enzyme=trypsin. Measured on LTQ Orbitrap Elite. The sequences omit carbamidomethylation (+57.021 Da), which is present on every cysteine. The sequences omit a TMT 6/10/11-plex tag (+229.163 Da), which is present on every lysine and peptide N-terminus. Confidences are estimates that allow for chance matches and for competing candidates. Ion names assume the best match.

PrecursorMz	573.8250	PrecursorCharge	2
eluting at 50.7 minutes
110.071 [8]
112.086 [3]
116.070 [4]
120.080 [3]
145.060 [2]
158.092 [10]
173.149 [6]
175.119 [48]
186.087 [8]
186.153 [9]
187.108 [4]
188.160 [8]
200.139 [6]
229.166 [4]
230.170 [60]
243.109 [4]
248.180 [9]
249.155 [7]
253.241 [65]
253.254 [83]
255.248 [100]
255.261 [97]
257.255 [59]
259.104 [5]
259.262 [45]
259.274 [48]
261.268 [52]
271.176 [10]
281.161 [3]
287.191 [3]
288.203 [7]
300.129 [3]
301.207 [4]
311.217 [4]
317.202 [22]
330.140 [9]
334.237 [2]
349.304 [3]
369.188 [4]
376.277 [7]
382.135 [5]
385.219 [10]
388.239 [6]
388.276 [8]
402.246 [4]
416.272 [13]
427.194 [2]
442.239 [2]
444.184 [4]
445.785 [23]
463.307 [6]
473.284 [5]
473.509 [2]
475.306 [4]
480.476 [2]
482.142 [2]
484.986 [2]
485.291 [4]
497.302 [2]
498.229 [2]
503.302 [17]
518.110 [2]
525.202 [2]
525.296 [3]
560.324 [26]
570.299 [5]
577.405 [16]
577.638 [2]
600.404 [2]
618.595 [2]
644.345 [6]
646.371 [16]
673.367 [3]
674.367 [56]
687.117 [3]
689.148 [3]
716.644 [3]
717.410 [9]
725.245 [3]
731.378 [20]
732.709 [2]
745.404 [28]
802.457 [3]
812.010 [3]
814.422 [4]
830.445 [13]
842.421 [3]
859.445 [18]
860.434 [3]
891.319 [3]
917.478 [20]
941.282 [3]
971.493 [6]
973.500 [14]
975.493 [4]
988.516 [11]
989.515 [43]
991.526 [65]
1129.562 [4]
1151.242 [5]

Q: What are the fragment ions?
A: 175.12: y1, 288.20: y2, 402.25: y3, 473.28: y4, 644.35: y6, 731.38: y7, 830.45: y8, 317.20: b1, 416.27: b2, 503.30: b3, 560.32: b4, 674.37: b5, 745.40: b6, 859.45: b7, 158.09: y1-NH3, 271.18: y2-NH3, 385.22: y3-NH3, 570.30: y5-NH3, 485.29: b3-H2O, 842.42: b7-NH3, 388.28: a2, 475.31: a3, 646.37: a5, 717.41: a6, 243.11: GNA internal, 259.10: SGN internal, 300.13: NAN internal, 330.14: SGNA internal, 112.09: imm(R-NH3), 230.17: whole tag

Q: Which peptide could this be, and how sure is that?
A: SVSGNANIR [0.99]

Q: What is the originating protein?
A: CD109 antigen (MGAL_10B025419, A0A8B6DG16), residues 249 to 257.

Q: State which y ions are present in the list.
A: y1, y2, y3, y4, y6, y7 and y8.